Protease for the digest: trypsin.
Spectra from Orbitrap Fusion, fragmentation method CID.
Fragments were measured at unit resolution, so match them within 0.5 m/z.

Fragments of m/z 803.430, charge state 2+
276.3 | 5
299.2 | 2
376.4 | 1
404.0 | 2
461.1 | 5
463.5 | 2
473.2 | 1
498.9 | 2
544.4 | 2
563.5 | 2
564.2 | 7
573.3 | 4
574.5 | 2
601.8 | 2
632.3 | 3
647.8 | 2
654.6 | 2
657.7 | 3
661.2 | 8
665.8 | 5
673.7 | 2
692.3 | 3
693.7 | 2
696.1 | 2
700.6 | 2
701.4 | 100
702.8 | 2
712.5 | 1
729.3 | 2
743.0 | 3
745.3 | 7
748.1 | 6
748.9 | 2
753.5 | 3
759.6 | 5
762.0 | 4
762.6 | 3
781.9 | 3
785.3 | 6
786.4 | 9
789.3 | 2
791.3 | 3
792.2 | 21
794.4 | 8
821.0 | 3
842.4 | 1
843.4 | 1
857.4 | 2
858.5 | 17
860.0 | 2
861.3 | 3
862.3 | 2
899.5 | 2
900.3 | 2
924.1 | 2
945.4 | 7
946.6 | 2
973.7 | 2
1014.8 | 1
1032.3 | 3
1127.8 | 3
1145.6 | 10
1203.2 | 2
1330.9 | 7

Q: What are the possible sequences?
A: (tmt)-GMDVLLSSIGQAW
Assignment confidence: almost certain

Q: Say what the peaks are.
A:
y4: 461.1
b4: 632.3
y6: 661.2
b5: 745.3
prec-H2O++: 794.4
b6: 858.5
y8: 861.3
y8 13C: 862.3
b7: 945.4
b7 13C: 946.6
b8: 1032.3
b9: 1145.6

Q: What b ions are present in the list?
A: b4, b5, b6, b7, b8 and b9.

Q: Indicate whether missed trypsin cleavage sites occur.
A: No missed sites.